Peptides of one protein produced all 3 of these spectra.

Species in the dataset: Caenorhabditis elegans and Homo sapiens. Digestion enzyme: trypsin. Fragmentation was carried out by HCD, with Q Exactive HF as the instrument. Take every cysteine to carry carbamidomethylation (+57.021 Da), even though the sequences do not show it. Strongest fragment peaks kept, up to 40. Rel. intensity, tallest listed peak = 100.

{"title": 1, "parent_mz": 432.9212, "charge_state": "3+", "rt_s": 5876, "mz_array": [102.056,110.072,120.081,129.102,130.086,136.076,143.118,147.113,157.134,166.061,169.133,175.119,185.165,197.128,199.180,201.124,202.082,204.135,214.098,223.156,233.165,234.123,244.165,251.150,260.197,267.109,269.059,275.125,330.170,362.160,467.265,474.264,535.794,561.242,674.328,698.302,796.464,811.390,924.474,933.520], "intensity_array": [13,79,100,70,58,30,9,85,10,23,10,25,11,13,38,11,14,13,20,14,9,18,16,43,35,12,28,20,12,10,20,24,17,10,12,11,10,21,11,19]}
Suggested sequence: ILHHEFFLLK - 99%
Matched peaks: y1 147.113, y2 260.197, y6 796.464, y7 933.520, y7^2+ 467.265, y8^2+ 535.794, b4^2+ 251.150, b7 924.474, y1-H2O 129.102, y1-NH3 130.086, a2 199.180, internal-HE 267.109, internal-HH 275.125, internal-HEFF 561.242, imm(E) 102.056, imm(H) 110.072, imm(F) 120.081

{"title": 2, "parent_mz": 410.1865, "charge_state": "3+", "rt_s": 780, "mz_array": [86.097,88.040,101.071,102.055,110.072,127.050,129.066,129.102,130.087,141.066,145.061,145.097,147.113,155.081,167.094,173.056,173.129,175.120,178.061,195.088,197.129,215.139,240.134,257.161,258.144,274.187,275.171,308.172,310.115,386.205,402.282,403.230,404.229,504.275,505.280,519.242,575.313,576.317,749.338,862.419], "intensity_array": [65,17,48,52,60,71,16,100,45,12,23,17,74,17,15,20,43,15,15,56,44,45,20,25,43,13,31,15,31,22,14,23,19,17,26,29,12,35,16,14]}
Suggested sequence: GDGHLTEDEQK - 99%
Matched peaks: y1 147.113, y2 275.171, y4 519.242, y6 749.338, y7 862.419, b2 173.056, y1-H2O 129.102, y1-NH3 130.087, y2-H2O 257.161, y2-NH3 258.144, y3-H2O 386.205, a2 145.061, internal-GHL 308.172, internal-DGH 310.115, imm(L/I) 86.097, imm(D) 88.040, imm(Q) 101.071, imm(E) 102.055, imm(H) 110.072

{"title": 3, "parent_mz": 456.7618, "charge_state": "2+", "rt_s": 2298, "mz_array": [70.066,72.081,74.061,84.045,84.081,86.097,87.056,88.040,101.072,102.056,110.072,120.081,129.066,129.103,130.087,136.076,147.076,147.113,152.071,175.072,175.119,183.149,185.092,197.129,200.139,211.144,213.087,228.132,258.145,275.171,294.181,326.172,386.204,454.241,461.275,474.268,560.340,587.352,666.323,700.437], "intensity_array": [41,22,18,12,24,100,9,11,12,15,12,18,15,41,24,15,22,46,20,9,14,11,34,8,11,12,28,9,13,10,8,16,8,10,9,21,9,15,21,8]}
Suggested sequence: DPLIAQQK - 99%
Matched peaks: y1 147.113, y2 275.171, y4 474.268, y5 587.352, y5^2+ 294.181, y6 700.437, b2 213.087, b3 326.172, y1-H2O 129.103, y1-NH3 130.087, y2-NH3 258.145, y3-NH3 386.204, a1 88.040, a2 185.092, internal-PL-CO 183.149, internal-PL 211.144, imm(P) 70.066, imm(Q-NH3) 84.045, imm(K-NH3) 84.081, imm(L/I) 86.097, imm(Q) 101.072

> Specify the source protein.
U5 small nuclear ribonucleoprotein 200 kDa helicase (snrp-200, Q9U2G0, Caenorhabditis elegans).